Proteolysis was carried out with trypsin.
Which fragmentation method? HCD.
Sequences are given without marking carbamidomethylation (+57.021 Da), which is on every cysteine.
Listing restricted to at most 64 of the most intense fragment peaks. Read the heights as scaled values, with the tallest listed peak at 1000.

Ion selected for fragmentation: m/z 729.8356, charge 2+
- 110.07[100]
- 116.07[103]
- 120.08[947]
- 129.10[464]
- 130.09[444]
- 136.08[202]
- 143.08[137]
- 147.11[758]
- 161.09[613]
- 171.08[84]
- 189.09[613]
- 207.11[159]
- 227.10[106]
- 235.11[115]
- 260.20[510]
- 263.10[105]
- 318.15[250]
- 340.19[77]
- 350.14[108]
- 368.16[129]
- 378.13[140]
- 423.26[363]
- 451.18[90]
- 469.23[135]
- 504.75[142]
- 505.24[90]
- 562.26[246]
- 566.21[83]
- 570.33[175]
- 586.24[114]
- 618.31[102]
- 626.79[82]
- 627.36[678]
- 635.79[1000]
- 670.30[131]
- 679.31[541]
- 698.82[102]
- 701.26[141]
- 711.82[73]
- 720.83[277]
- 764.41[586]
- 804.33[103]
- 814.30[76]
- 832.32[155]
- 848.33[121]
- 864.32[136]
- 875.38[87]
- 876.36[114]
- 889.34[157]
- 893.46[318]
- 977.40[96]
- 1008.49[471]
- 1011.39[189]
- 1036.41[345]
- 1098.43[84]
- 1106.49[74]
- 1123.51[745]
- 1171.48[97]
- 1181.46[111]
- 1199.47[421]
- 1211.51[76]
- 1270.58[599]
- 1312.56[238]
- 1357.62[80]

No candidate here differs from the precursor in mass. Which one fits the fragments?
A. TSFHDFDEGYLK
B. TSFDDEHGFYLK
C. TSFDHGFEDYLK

B, which is TSFDDEHGFYLK.

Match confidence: 0.99
Marked peaks:
mz,ion
110.07,immonium H
120.08,immonium F
129.10,y1-H2O
130.09,y1-NH3
136.08,immonium Y
147.11,y1
161.09,a2
171.08,b2-H2O
189.09,b2
207.11,int(SF-CO)
235.11,int(SF)
260.20,y2
263.10,int(FD)
318.15,b3-H2O
350.14,int(SFD)
368.16,int(GFY)
378.13,int(FDD)
423.26,y3
504.75,y8^2
562.26,y9^2
566.21,b5
570.33,y4
626.79,y10-H2O^2
627.36,y5
635.79,y10^2
670.30,y11-H2O^2
679.31,y11^2
720.83,precursor-H2O^2
764.41,y6
804.33,a7
814.30,b7-H2O
832.32,b7
889.34,b8
893.46,y7
1008.49,y8
1036.41,b9
1106.49,y9-NH3
1123.51,y9
1171.48,a10
1181.46,b10-H2O
1199.47,b10
1270.58,y10
1312.56,b11
1357.62,y11